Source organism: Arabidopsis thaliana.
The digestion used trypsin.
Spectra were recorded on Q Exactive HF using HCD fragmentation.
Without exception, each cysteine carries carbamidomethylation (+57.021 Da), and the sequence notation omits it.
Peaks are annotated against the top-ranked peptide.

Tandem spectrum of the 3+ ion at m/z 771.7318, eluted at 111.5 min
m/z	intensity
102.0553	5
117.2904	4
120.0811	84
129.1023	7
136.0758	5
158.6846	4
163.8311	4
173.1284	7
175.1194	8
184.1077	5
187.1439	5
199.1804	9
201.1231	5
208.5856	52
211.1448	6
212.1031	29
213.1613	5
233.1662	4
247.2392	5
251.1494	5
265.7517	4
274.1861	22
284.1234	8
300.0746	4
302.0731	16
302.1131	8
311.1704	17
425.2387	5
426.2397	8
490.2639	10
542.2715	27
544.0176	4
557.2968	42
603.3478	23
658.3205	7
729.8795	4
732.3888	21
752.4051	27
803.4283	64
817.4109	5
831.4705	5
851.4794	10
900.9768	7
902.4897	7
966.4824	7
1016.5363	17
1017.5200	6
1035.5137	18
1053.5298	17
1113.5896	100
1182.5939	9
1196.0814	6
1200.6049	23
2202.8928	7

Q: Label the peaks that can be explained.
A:
ion	m/z
y1 +R	175.1194
y2 +V	274.1861
y4 +SE	490.2639
y5 +L	603.3478
y6 +E	732.3888
y7 +A	803.4283
y8 +V	902.4897
y9 +N	1016.5363
y10 +P	1113.5896
y10(2+)	557.2968
b2 +LH	251.1494
b5 +SGF	542.2715
b7 +PL	752.4051
b8 +V	851.4794
b8(2+)	426.2397
b10 +DS	1053.5298
b11 +F	1200.6049
b10-H2O	1035.5137
b11-H2O	1182.5939
internal LS-CO	173.1284
internal PN-CO	184.1077
internal LS	201.1231
internal PL	211.1448
internal PN	212.1031
internal LV	213.1613
internal PNV	311.1704
internal PLVD	425.2387
E immonium	102.0553
F immonium	120.0811

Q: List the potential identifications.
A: LHSGFPLVDSFPNVAELSEVR, probability 0.99